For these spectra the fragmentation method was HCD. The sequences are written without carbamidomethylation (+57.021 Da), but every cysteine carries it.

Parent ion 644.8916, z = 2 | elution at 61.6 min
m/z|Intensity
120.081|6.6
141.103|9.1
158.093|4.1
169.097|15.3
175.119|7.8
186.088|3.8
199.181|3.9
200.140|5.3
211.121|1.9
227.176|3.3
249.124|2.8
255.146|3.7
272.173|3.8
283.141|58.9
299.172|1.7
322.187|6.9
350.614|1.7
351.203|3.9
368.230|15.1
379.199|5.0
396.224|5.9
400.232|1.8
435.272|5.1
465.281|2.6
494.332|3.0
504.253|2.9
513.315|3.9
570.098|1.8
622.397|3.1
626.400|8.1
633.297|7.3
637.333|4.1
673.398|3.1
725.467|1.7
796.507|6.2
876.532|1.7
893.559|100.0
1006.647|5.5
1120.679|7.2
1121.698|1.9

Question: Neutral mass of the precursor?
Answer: The expression (m/z − 1.00728) × 2 evaluates to 1287.769 Da.

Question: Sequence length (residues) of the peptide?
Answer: The peptide is 12 residues long.

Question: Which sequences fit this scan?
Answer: PANLPAVLLQPR - very strong, 99%

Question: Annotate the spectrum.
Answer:
y8	893.56
b3	283.14
b2	169.10
a4	368.23
a2	141.10
y5	626.40
y1	175.12
y10	1120.68
y7	796.51
b4	396.22
y9	1006.65
b4-NH3	379.20
y1-NH3	158.09
LL-CO internal	199.18
y4	513.32
y2	272.17
AN internal	186.09
a3	255.15
LL internal	227.18
PAVLLQ internal	622.40
PAVLL internal	494.33
y3	400.23
y6	725.47
y8-NH3	876.53
ANL internal	299.17

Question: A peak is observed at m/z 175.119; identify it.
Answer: For m/z 175.119, the assignment is y1: the last residue (R), charge 1+.

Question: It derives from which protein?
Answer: Host cell factor 1 (HCFC1, P51610), residues 7 to 18.

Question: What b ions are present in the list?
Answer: b2, b3 and b4.